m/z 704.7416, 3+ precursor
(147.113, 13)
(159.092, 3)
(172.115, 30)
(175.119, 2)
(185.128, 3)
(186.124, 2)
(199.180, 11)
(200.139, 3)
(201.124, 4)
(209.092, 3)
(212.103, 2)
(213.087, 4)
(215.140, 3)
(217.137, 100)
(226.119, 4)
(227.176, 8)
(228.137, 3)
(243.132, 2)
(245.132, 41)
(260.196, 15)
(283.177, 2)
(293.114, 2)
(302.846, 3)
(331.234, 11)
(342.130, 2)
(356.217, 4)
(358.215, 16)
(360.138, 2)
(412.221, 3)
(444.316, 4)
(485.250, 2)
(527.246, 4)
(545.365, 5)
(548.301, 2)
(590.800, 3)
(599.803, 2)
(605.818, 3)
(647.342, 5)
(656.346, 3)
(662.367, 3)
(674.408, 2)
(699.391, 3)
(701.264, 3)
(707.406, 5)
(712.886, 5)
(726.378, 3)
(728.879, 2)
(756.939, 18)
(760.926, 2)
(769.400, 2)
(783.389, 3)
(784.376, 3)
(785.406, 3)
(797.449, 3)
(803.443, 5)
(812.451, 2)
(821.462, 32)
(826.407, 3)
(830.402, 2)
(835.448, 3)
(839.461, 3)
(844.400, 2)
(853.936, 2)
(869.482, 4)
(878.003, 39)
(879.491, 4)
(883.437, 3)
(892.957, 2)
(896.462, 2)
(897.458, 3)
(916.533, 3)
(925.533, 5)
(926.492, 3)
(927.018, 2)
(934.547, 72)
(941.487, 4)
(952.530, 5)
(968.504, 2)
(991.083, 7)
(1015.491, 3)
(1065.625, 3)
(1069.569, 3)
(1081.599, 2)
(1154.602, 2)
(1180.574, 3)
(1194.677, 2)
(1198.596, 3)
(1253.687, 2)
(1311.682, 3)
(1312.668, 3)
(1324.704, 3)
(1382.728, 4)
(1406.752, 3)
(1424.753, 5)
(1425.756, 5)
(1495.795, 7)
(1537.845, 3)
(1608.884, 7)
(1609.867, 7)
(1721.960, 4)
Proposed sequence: MILLEVNNRIIEETLALK (very high)
Mods: none
Molecular formula: C94H166N24O28S
Theoretical neutral mass: 2111.2024 Da
Precursor error: +0.3 ppm
Intensity explained: 64%
Bonds covered: 14 of 17
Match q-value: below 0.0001
From protein: Actin-related protein 2/3 complex subunit 2 (Arpc2, Q9CVB6)
Organism: Mus musculus
Matched peaks: y1 (147.113), internal LA (185.128), internal IL-CO (199.180), internal TL (215.140), a2 (217.137), internal IL (227.176), internal LE (243.132), b2 (245.132), y2 (260.196), y3 (331.234), internal EET-H2O (342.130), internal LLE (356.217), b3 (358.215), internal EET (360.138), y4 (444.316), y5 (545.365), y6 (674.408), y12++ (707.406), y13++ (756.939), y7 (803.443), y14-H2O++ (812.451), y14++ (821.462), y15-NH3++ (869.482), y15++ (878.003), y8 (916.533), y16-H2O++ (925.533), b16++ (927.018), y16++ (934.547), y17++ (991.083)

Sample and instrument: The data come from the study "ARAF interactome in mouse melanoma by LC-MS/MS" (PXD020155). Sample origin: Mus musculus. The protein sample was treated with trypsin for digestion. Instrument and fragmentation method: Q Exactive HF-X, HCD.